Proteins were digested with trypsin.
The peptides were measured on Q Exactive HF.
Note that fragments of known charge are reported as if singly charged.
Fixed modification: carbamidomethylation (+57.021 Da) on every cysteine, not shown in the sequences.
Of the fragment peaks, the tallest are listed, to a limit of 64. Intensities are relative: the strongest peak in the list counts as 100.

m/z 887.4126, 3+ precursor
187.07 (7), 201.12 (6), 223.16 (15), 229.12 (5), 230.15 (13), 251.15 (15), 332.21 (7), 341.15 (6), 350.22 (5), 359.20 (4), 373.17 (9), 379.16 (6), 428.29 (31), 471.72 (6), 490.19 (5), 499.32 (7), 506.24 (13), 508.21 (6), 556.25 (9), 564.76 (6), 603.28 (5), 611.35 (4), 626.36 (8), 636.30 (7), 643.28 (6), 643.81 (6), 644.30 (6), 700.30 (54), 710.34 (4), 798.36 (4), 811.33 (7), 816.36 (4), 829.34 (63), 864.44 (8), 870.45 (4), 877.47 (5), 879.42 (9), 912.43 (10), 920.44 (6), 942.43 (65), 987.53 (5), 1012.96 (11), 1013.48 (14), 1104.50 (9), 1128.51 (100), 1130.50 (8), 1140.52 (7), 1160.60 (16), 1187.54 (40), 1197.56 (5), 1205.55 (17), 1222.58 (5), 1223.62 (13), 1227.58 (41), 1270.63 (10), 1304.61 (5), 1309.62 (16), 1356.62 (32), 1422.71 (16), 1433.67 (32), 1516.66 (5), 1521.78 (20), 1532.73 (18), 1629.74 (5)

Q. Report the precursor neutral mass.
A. Neutral mass: 2659.216 Da; formula: (m/z − 1.00728) × 3.

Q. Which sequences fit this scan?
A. GEGYTKPNEGATVEVWLEGSHEDR (99%)

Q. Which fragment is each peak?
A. 556.25 y4, 643.28 y5, 700.30 y6, 829.34 y7, 942.43 y8, 471.72 y8++, 1128.51 y9, 564.76 y9++, 1227.58 y10, 1356.62 y11, 1012.96 y18++, 187.07 b2, 508.21 b5, 636.30 b6, 1104.50 b11, 1205.55 b12, 603.28 b12++, 1304.61 b13, 1433.67 b14, 1532.73 b15, 811.33 y7-H2O, 490.19 b5-H2O, 1187.54 b12-H2O, 643.81 b13-H2O++, 644.30 b13-NH3++, 201.12 internal TV, 229.12 internal VE, 230.15 internal TK, 341.15 internal PNE

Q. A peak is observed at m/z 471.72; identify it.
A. m/z 471.72 is assigned as y8++, that is, the last 8 residues (LEGSHEDR), charge 2+.